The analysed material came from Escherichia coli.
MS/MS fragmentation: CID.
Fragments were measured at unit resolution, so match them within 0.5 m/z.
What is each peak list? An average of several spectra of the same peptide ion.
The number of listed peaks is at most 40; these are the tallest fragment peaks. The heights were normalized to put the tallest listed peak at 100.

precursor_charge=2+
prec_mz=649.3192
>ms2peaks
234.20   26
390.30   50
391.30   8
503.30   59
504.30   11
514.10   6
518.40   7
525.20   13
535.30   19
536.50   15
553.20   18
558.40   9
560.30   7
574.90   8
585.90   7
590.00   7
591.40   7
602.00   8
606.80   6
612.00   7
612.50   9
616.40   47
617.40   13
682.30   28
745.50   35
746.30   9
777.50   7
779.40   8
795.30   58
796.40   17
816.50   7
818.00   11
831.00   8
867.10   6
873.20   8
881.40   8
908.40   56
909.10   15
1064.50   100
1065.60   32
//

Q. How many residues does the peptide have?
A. It contains 11 residues.

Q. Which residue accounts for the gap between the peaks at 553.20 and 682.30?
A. A difference of 129.10 is observed; it matches glutamate (E), residue mass 129.04.

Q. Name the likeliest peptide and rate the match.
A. Q(-17.03)DYYEILGVSK
Match confidence: 0.99

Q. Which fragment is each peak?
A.
- 1064.50: b9
- 503.30: y5
- 795.30: b6
- 908.40: b7 or y8
- 390.30: y4
- 616.40: y6
- 745.50: y7
- 1065.60: b9 isotope
- 682.30: b5
- 234.20: y2
- 535.30: b4-H2O
- 553.20: b4
- 796.40: b6 isotope
- 525.20: a4
- 617.40: y6 isotope
- 504.30: y5 isotope
- 391.30: y4 isotope

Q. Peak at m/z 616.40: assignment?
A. The m/z 616.40 peak is y6, meaning the last 6 residues (ILGVSK), charge 1+.

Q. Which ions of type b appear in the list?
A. b4, b5, b6 and b9.